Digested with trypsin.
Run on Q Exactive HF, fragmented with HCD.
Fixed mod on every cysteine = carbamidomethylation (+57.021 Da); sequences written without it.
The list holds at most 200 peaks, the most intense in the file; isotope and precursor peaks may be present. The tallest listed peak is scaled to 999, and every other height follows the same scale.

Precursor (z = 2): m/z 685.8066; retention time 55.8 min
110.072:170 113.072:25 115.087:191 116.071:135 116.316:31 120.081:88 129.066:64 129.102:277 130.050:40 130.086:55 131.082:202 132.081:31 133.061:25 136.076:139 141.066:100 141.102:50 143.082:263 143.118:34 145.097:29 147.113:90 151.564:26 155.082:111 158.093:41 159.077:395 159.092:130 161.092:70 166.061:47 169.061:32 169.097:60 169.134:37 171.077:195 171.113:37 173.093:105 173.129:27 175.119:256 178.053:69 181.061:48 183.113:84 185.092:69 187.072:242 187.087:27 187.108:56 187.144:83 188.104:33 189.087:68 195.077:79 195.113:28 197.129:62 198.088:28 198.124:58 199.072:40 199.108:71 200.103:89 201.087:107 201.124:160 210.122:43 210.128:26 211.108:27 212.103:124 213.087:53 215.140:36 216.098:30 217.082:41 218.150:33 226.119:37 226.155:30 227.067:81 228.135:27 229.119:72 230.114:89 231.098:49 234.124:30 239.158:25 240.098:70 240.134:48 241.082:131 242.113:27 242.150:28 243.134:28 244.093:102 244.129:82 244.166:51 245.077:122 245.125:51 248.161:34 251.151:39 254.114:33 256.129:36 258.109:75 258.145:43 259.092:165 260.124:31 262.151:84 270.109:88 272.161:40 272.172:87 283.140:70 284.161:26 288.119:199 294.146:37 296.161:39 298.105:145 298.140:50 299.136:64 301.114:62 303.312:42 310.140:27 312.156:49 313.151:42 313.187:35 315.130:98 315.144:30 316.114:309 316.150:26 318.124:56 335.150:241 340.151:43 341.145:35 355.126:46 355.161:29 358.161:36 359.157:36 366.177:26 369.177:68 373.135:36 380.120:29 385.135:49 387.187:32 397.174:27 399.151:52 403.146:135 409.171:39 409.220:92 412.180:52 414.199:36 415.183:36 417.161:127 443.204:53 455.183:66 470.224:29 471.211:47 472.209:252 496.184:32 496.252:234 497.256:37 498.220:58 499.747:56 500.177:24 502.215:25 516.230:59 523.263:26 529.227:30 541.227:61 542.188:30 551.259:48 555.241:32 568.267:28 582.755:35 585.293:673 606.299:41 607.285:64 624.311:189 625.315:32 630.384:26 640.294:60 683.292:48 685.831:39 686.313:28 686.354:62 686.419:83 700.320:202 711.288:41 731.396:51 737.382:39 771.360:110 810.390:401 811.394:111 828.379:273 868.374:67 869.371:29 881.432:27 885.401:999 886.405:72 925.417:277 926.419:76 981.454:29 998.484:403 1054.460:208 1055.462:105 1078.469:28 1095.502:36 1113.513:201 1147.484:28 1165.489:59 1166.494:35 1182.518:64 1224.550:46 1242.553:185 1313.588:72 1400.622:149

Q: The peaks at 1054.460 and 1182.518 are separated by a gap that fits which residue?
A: Observed 128.058, residue mass 128.059, matched to glutamine (Q).

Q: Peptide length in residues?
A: Its length is 11 residues.

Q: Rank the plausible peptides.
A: STQEDWQSFSR - 99%

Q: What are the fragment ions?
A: 175.119 y1 | 262.151 y2 | 409.220 y3 | 496.252 y4 | 624.311 y5 | 810.390 y6 | 925.417 y7 | 1054.460 y8 | 1182.518 y9 | 189.087 b2 | 158.093 y1-NH3 | 245.125 y2-NH3 | 606.299 y5-H2O | 607.285 y5-NH3 | 1165.489 y9-NH3 | 582.755 y9-H2O++ | 171.077 b2-H2O | 299.136 b3-H2O | 161.092 a2 | 120.081 imm F | 159.092 imm W | 497.256 y4 iso1 | 625.315 y5 iso1 | 811.394 y6 iso1 | 926.419 y7 iso1 | 1055.462 y8 iso1 | 1166.494 y9-NH3 iso1
Further peaks fit a co-eluting peptide: AATGEEVSAEDLGGADLHCR (3+), giving 143.082 b2 | 244.129 b3 | 335.150 y2 | 472.209 y3 | 585.293 y4 | 700.320 y5 | 771.360 y6 | 828.379 y7 | 885.401 y8 | 998.484 y9 | 1113.513 y10 | 1242.553 y11 | 1313.588 y12 | 1400.622 y13